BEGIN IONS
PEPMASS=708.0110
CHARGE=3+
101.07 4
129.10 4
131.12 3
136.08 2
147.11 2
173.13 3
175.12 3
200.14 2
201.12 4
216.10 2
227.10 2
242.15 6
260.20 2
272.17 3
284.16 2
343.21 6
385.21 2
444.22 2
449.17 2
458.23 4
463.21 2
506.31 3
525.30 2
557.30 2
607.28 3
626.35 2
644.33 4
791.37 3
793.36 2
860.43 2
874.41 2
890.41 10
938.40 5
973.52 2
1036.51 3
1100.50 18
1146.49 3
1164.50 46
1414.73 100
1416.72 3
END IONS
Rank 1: LQTTVTVSQPEM(ox)M(ox)SVDAPR
ID confidence: 0.99
PTMs: oxidation on M12 and oxidation on M13 | Calculated monoisotopic mass: 2121.0082 Da | Precursor mass error: +1.4 ppm | Cleavages seen: 11 of 18 | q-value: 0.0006 | Precursor neutral mass: 2121.011 Da | Residues whose order the peaks leave open: L1-Q2, T4-Q9, P10-E11
Assignments: {"y1": 175.12, "y2": 272.17, "y3": 343.21, "y4": 458.23, "y5": 557.30, "y6": 644.33, "y7": 791.37, "y8": 938.40, "y10": 1164.50, "y16++": 890.41, "b2": 242.15, "y8-CH4SO": 874.41, "y10-CH4SO": 1100.50, "y10-H2O": 1146.49, "b5-H2O": 525.30, "b6-H2O": 626.35, "internal-M(ox)SVD": 449.17, "imm(Q)": 101.07}

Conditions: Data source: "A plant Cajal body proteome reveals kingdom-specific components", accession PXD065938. Derived from Nicotiana benthamiana. Recorded for this sample: material: leaf nuclear fractions and isolated Cajal bodies; extract: fluorescence-activated sorted nuclei and particles, crosslink reversed; method: label-free, Orbitrap Exploris 480, top20 HCD; pooled peak list. Cleaved with trypsin. Fragment m/z values are singly charged equivalents where a charge could be assigned, and as recorded otherwise.